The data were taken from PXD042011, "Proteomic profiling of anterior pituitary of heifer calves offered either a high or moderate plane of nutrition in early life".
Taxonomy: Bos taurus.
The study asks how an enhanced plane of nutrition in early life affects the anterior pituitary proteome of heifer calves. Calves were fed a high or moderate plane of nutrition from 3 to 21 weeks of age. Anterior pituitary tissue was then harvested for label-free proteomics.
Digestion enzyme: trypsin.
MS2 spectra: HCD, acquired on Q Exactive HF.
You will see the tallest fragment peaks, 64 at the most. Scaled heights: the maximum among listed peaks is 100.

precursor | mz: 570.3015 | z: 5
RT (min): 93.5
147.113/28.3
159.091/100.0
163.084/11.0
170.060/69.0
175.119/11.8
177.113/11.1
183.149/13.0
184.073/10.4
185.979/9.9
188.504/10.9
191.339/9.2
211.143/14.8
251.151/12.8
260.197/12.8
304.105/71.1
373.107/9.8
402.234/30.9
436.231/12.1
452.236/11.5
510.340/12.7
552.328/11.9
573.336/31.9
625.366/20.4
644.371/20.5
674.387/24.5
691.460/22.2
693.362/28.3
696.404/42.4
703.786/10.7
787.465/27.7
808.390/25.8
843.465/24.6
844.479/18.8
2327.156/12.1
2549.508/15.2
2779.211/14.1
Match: WSTIDRWPTHPLLIQC(cam)FADHILK - fairly confident, 90%
Molecular formula: C133H199N35O33S | Monoisotopic mass: 2846.4690 Da | Error: +0.7 ppm | Share of listed intensity explained: 29% | Backbone bonds with an ion: 6 of 22 | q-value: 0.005 | Protein's organism: Bos taurus | Observed mass: 2846.471 Da
Fragment ions:
- y1, 147.11
- y2, 260.20
- y4, 510.34
- y5, 625.37
- y6, 696.40
- y7, 843.47
- imm W, 159.09